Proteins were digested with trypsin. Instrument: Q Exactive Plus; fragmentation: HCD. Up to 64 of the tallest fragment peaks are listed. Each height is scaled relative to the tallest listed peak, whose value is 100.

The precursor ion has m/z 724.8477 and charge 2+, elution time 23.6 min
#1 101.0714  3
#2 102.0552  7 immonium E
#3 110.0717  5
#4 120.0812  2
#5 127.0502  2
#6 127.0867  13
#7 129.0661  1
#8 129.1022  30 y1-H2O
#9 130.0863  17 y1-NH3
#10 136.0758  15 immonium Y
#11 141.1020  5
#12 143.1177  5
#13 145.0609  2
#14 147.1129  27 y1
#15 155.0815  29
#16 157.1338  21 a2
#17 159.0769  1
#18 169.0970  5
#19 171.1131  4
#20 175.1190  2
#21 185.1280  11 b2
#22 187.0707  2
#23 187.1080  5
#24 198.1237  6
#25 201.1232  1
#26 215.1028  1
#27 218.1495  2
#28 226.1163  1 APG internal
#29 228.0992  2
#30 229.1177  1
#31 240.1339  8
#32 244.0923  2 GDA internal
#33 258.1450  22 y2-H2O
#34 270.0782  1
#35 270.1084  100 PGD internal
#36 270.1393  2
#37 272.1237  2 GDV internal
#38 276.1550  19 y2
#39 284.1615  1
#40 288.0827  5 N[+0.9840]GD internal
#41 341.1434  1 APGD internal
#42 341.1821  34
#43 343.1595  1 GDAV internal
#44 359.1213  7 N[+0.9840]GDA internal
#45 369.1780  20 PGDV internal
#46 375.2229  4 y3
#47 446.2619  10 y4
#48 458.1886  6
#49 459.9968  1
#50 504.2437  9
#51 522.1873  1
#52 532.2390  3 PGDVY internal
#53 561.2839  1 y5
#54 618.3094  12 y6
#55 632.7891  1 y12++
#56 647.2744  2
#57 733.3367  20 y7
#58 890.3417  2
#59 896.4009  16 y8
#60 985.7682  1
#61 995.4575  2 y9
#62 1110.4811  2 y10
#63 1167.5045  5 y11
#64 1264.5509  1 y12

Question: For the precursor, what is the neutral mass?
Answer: The value is 1447.681 Da, the product of (m/z − 1.00728) and 2.

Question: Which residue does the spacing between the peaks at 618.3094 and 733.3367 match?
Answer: Measured gap 115.0273 versus residue mass 115.0269: a match to asparagine (N) with deamidation.

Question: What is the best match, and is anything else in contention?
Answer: LAPGDVYN[+0.9840]GDAVEK
Confidence: 99%

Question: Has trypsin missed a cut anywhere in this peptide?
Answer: No missed cleavages.

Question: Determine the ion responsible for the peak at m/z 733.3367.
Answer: m/z 733.3367 is y7: the last 7 residues (NGDAVEK), charge 1+.